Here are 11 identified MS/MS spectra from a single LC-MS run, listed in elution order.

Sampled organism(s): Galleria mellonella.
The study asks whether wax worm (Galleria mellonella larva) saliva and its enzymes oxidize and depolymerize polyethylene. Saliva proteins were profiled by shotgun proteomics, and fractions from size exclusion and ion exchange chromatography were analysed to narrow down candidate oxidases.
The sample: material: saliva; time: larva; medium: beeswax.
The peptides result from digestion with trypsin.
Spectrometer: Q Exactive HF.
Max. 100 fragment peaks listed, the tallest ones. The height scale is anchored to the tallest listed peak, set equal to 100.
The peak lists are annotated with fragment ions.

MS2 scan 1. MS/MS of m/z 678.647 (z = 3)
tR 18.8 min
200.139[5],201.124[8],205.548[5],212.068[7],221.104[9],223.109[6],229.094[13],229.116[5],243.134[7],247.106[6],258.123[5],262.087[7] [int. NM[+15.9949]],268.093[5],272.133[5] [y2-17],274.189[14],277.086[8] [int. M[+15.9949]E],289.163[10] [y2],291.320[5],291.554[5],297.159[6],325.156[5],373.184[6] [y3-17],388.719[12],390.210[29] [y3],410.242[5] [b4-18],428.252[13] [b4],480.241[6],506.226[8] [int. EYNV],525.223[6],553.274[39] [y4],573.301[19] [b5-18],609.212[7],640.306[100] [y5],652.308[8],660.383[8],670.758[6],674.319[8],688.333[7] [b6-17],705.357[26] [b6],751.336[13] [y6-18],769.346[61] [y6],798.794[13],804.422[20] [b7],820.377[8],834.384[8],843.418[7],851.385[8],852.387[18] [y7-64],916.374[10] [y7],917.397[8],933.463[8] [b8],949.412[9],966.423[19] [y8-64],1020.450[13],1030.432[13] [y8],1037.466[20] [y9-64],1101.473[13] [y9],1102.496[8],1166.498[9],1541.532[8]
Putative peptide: IGKEYNVEANM[+15.9949]ESYTNR, probability 0.99

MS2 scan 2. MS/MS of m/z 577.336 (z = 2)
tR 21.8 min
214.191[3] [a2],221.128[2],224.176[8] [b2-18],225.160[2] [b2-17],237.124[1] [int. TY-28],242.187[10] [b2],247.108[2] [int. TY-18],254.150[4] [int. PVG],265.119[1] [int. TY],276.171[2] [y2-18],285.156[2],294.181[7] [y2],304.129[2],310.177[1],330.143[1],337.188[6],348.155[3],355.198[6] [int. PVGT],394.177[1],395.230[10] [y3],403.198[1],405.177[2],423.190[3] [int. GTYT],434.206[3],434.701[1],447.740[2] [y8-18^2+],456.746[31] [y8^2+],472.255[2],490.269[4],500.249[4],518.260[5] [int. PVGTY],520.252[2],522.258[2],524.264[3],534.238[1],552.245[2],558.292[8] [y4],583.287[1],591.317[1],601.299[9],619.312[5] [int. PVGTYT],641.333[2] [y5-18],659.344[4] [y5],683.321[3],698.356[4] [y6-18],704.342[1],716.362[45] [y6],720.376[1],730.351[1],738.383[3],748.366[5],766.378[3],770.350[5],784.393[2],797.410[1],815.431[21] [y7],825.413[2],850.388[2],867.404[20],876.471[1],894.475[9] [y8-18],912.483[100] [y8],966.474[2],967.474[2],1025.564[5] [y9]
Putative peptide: KIPVGTYTFK, probability 0.99

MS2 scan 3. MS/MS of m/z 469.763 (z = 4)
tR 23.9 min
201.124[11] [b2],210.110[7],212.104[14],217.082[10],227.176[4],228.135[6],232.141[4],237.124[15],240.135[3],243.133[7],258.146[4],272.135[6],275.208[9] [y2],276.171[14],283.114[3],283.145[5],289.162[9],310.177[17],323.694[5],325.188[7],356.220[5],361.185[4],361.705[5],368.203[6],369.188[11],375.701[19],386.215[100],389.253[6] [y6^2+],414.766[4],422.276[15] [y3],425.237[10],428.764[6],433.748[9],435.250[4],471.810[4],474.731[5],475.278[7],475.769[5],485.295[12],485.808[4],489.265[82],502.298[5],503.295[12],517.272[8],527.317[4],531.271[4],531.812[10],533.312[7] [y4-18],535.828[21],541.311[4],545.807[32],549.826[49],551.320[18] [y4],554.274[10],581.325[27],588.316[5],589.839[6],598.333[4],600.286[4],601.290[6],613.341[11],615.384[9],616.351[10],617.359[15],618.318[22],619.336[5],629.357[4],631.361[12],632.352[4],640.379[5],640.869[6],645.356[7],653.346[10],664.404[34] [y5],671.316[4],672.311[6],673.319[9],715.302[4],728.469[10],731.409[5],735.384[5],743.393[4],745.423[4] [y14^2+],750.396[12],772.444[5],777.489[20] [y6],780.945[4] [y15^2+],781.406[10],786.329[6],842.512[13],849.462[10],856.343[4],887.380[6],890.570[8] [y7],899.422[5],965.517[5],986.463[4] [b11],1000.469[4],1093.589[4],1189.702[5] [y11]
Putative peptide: VTDADGKGNGAIIIEFKK, probability 0.90

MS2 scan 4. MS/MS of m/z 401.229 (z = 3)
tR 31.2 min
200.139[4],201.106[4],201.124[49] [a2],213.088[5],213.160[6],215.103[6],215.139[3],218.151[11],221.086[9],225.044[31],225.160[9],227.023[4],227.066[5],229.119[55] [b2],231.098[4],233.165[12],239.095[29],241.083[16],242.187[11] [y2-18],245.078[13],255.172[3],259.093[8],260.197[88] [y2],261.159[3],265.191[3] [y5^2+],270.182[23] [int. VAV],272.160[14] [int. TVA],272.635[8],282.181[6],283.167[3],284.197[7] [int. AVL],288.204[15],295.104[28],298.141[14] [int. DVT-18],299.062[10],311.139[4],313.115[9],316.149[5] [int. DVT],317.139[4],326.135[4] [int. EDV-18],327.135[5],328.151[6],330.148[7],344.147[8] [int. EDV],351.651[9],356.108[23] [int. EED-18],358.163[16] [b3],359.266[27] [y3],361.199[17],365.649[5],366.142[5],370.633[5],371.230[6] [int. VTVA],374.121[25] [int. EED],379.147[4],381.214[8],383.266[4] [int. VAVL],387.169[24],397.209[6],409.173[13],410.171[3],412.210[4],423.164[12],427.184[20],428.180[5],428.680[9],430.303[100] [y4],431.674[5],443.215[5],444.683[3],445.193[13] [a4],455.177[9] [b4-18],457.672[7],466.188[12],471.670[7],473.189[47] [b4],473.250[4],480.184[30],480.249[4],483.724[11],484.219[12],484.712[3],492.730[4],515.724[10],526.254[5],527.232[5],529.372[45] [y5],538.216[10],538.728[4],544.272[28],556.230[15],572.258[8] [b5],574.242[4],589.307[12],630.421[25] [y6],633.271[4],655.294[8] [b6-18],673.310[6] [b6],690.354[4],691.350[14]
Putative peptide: VEEDVTVAVLK, probability 0.99

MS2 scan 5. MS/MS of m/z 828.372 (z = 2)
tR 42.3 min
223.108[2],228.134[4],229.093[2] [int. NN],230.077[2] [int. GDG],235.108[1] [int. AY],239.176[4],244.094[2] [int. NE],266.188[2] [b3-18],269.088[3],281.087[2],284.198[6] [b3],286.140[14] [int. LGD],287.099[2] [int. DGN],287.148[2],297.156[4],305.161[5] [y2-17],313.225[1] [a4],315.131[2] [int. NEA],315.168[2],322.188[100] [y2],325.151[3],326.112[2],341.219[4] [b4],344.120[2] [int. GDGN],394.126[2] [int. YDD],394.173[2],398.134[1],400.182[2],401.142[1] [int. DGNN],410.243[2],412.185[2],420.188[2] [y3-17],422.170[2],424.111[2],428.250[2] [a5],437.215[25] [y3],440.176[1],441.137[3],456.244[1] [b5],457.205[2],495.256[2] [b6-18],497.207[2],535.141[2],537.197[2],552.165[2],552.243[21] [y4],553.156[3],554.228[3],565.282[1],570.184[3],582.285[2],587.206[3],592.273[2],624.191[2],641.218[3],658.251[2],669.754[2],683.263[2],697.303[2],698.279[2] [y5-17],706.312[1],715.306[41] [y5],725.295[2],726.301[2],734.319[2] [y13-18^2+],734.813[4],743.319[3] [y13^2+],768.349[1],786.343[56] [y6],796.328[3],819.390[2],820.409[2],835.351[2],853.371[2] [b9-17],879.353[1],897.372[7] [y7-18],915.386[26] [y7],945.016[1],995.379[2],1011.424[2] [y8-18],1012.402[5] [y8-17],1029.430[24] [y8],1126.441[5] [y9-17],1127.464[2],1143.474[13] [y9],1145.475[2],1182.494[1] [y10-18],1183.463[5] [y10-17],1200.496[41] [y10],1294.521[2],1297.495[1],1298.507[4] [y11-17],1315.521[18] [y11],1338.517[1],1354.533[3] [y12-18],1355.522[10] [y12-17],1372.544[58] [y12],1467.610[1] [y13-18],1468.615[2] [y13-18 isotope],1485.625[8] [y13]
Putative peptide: GLLGDGNNEAYDDFR, probability 0.99

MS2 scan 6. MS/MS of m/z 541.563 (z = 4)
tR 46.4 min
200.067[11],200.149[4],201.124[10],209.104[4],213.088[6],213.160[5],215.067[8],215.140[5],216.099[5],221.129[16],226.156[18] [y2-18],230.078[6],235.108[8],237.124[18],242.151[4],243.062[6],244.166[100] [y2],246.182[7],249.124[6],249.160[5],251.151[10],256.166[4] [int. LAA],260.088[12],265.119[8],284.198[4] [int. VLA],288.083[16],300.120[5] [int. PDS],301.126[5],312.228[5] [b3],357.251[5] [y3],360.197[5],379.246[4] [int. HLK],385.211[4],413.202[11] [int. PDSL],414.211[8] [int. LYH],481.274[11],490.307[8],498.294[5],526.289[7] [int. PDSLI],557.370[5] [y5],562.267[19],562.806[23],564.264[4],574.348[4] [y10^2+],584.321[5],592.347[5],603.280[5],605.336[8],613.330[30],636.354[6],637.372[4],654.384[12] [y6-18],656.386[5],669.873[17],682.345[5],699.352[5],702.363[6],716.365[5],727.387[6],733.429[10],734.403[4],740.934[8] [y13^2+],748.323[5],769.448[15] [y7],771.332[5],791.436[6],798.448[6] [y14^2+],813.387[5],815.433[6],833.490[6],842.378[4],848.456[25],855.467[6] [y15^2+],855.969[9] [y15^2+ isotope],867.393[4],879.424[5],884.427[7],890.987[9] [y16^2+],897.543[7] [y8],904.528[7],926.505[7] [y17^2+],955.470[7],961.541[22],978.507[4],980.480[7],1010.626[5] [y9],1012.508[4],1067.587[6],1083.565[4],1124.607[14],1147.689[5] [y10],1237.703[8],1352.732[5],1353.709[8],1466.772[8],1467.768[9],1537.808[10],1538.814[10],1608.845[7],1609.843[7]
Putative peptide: VVLAANDGLYHLKPDSLIPK, probability 0.99

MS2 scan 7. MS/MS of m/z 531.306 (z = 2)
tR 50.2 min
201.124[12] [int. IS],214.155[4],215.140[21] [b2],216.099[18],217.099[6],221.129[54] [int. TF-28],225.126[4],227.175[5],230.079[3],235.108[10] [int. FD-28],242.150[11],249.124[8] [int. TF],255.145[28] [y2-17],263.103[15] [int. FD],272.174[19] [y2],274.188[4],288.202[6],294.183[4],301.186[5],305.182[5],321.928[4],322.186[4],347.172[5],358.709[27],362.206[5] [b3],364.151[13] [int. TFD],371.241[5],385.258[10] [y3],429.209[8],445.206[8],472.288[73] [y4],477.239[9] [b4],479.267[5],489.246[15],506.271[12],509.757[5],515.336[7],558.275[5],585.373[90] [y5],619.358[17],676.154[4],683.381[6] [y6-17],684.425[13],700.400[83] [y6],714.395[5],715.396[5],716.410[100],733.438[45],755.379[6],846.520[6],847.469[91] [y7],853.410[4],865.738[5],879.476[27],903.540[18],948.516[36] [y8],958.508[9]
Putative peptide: LTFDISLPR, probability 0.99

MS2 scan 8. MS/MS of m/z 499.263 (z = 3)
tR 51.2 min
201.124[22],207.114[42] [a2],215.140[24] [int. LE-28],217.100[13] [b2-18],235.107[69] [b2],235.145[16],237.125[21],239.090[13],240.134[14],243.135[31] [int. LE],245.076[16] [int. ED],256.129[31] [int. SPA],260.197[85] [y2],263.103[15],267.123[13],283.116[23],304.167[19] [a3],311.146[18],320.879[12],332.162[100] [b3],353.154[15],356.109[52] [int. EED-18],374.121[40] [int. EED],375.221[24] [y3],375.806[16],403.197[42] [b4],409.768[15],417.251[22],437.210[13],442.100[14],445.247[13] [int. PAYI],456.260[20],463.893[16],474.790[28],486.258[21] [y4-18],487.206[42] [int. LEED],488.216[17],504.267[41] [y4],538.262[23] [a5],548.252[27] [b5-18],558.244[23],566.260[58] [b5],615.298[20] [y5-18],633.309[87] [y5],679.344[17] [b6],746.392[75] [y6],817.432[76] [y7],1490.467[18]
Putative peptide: FSPAYIALEEDIK, probability 0.99

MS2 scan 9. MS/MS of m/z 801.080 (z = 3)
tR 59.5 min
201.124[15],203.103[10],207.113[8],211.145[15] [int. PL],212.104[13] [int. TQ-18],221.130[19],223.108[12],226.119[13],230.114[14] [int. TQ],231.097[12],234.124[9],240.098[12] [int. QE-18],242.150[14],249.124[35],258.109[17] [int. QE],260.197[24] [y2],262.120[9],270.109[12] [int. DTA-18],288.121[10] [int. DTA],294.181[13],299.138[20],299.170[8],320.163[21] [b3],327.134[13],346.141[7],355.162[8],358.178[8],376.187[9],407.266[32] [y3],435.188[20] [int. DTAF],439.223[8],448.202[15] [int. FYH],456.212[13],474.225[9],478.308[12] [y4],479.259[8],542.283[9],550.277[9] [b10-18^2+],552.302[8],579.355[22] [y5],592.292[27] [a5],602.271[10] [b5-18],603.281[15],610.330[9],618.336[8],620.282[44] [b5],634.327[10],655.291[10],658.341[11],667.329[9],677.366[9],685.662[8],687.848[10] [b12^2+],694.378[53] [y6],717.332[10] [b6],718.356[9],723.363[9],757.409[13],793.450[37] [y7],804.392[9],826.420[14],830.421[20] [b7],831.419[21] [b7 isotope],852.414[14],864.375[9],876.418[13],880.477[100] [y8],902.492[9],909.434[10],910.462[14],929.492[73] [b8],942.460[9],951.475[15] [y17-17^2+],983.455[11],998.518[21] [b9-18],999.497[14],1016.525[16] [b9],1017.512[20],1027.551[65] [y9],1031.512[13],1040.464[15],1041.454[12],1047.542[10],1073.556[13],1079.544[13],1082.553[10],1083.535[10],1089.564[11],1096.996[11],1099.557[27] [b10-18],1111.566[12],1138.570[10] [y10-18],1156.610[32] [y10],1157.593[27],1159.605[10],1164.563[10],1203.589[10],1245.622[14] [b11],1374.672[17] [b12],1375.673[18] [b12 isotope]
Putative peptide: TAFYHPLVSTQEFSVDTAFLK, probability 0.98

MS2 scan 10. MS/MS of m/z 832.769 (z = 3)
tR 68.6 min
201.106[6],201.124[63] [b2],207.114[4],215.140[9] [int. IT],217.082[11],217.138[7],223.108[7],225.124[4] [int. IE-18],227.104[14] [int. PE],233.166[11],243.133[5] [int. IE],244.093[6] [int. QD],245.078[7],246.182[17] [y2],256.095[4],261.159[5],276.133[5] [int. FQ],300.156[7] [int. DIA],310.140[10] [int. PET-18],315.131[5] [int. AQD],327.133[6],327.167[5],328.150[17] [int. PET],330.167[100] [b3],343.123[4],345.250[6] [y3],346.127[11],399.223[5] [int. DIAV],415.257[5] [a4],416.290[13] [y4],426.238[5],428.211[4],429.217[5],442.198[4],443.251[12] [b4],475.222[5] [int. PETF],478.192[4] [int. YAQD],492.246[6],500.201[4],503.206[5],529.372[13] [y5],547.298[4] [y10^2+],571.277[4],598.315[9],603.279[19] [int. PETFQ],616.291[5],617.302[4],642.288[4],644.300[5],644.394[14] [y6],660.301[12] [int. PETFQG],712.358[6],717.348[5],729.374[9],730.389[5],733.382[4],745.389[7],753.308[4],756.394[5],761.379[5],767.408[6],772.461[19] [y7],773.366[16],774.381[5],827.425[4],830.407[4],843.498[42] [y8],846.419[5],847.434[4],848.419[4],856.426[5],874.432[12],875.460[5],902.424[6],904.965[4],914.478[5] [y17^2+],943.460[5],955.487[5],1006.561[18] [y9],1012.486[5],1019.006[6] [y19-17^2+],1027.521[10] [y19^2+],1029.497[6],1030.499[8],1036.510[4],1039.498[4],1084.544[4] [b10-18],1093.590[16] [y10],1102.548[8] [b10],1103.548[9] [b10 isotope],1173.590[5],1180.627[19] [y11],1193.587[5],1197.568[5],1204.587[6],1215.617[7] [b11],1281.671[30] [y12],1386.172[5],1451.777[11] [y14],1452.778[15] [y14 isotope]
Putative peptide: SIEIPETFQGITSSYAQDIAVVK, probability 0.99

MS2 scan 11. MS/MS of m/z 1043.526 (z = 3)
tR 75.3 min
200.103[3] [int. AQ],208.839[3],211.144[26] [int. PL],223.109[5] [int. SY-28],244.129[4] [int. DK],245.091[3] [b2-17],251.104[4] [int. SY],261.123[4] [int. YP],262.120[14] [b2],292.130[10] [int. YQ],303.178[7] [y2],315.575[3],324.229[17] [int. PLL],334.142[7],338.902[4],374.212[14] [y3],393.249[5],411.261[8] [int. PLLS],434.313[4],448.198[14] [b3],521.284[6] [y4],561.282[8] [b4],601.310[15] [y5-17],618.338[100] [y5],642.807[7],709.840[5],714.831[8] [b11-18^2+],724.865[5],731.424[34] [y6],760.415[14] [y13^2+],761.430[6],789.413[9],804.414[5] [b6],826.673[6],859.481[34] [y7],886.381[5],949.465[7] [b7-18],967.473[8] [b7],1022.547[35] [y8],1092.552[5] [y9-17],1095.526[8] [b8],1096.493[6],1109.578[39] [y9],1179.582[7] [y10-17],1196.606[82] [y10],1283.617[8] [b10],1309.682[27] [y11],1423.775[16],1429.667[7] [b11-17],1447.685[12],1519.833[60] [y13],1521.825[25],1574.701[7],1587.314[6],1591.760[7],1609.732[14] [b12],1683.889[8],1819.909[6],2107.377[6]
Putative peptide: FNWLDKYQTSYYPLLSSYQLPFAQR, probability 0.99